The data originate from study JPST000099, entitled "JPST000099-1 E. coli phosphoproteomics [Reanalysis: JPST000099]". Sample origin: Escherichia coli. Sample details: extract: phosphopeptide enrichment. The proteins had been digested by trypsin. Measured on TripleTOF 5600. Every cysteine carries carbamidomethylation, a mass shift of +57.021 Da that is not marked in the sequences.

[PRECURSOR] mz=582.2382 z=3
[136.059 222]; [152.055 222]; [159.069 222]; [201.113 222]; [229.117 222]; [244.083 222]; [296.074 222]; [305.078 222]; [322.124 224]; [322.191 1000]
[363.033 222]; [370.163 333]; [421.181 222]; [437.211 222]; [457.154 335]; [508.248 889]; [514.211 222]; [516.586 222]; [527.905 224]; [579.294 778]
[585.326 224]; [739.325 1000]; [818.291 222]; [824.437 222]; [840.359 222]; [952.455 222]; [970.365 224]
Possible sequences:
* DLDQECGSTCAADFR, almost certain, 99%
Modified residues: only the fixed ones; Molecular formula: C68H105N21O29S2; Precursor error: +5.7 ppm; Backbone bonds with an ion: 8 of 14; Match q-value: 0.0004; Taxon: Escherichia coli; Neutral mass: 1743.693 Da; Stretches of unproven order: D1-L2, D3-G7, F14-R15
Fragment annotation: 322.19 y_2; 739.33 y_6; 508.25 y_4; 579.29 y_5; 370.16 y_6++; 229.12 b_2; 437.21 y_3; 818.29 b_7; 840.36 y_7